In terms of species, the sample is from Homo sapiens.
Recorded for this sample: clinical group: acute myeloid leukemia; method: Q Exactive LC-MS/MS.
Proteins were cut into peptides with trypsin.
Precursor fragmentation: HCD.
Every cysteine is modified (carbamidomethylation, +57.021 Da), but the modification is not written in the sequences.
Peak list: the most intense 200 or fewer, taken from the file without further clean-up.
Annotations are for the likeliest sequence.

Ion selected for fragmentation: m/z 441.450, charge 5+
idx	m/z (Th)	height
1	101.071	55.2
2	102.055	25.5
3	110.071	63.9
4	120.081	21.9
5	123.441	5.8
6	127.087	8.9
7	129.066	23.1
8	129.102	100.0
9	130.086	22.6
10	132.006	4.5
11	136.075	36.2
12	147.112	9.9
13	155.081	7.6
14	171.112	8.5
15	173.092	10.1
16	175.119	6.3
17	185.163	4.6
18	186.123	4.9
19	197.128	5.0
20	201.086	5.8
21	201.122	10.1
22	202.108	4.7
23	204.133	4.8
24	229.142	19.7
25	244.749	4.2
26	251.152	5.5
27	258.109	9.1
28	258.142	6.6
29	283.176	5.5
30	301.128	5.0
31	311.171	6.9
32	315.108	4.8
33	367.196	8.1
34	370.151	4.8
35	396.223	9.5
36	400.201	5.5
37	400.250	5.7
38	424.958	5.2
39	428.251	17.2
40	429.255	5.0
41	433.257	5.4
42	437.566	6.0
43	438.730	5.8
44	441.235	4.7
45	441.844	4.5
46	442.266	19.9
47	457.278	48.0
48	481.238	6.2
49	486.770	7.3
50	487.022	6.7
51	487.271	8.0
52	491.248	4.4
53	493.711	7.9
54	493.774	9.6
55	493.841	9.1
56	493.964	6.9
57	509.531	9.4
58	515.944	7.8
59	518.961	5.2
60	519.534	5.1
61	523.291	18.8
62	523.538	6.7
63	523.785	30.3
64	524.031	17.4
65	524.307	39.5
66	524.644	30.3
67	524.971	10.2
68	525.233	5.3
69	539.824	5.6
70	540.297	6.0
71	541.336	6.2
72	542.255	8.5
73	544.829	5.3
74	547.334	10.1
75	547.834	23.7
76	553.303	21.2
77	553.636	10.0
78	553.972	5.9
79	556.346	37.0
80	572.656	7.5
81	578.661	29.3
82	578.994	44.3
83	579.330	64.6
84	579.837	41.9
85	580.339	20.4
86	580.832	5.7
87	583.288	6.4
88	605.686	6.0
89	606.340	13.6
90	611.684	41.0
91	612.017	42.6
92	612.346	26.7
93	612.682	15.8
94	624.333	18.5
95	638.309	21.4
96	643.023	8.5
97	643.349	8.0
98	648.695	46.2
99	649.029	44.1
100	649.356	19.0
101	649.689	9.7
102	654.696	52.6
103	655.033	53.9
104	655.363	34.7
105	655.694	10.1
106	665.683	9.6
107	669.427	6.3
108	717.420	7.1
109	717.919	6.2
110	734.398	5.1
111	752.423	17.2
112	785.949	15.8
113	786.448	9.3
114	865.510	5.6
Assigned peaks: y1 +K = 147.112 | y2 +G = 204.133 | y3 +Y = 367.196 | y5 +EK = 624.333 | y6 +K = 752.423 | y7 +I = 865.510 | y7²⁺ = 433.257 | y9²⁺ +NV = 539.824 | y12²⁺ +NLK = 717.420 | y13²⁺ +H = 785.949 | y13³⁺ = 524.307 | y14³⁺ +Y = 578.661 | y15³⁺ +V = 611.684 | y16³⁺ +E = 654.696 | b2 +IG = 171.112 | y1-H2O = 129.102 | y1-NH3 = 130.086 | y2-H2O = 186.123 | int. GAE = 258.109 | immonium E = 102.055 | immonium H = 110.071 | immonium Y = 136.075 | y13³⁺ iso1 = 524.644 | y14³⁺ iso1 = 578.994 | y14³⁺ iso2 = 579.330 | y15³⁺ iso1 = 612.017 | y15³⁺ iso2 = 612.346 | y15³⁺ iso3 = 612.682 | y16³⁺ iso1 = 655.033 | y16³⁺ iso2 = 655.363 | y16³⁺ iso3 = 655.694 | y12²⁺ iso1 = 717.919 | y13²⁺ iso1 = 786.448
Top hit: IGAEVYHNLKNVIKEKYGK (confidence 0.99)
Theoretical neutral mass: 2202.2161 Da | Matched intensity: 47% | Backbone bonds with an ion: 13 of 18 | Source protein: Alpha-enolase (ENO1, P06733)